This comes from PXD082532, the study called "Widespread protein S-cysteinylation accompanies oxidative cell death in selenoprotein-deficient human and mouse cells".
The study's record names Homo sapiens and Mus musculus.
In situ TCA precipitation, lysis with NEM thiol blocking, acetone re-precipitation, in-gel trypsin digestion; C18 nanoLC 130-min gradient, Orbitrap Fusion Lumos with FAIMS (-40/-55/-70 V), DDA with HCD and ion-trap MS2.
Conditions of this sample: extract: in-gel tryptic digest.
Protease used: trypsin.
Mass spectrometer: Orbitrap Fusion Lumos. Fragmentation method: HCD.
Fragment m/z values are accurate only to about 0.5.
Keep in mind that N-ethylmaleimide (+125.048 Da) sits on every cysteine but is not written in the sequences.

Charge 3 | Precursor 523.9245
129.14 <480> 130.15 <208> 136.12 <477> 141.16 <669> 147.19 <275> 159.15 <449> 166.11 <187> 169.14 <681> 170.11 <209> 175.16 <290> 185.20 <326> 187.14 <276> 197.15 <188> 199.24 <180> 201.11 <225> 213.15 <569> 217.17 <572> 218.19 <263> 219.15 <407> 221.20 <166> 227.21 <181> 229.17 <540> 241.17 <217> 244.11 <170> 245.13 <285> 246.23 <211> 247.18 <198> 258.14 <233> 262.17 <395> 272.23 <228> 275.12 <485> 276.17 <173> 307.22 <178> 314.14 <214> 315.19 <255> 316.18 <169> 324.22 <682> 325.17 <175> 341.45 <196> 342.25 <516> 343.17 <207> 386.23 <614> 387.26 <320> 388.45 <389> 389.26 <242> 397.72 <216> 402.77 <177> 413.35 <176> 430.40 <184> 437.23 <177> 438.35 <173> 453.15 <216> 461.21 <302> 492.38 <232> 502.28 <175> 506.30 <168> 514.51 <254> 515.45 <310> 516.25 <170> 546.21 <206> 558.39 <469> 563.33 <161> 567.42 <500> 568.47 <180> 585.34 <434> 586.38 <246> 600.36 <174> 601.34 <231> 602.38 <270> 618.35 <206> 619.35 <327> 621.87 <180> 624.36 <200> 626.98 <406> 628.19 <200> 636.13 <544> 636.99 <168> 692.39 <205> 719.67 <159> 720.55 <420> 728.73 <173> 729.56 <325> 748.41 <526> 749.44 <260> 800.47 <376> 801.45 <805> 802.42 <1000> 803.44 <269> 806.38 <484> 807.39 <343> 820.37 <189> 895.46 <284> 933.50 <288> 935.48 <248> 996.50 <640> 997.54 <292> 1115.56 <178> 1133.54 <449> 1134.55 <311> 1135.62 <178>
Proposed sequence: [Acetyl]-SGRGTGRGGGGGGGGGAPR
Confidence in the match: 0.45
Also possible: none
What each peak is: 386.23 [b(8)++]; 558.39 [b(6)+]; 159.15 [a(2)+]; 175.16 [y(1)+]; 187.14 [b(2)+]; 272.23 [y(2)+]; 692.39 [y(17)++]